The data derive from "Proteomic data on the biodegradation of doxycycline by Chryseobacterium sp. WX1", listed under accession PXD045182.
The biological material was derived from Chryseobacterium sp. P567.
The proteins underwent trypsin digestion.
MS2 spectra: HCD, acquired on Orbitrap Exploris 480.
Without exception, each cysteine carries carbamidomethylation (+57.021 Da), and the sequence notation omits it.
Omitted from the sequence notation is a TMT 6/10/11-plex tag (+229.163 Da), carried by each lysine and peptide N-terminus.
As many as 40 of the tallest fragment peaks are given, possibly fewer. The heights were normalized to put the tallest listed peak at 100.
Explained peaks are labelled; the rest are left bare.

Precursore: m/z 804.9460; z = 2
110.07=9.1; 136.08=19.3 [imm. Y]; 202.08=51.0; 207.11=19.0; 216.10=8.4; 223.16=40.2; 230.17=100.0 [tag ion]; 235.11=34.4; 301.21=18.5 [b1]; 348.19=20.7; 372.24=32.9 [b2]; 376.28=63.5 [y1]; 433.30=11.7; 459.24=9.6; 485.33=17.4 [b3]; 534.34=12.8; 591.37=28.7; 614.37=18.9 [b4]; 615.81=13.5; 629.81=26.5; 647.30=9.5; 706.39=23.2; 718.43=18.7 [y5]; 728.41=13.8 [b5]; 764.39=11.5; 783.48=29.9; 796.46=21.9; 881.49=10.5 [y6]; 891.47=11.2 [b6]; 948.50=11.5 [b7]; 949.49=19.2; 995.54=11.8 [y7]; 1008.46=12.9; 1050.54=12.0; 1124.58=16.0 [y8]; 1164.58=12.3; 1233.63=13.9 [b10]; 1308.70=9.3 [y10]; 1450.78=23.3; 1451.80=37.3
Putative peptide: AAIENYGGLDK - high, 90%
Molecular formula: C66[13C]8H119N15[15N]2O22
Precursor mass error: -9.3 ppm
Share of listed intensity explained: 44%
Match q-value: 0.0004
Neutral mass: 1607.877 Da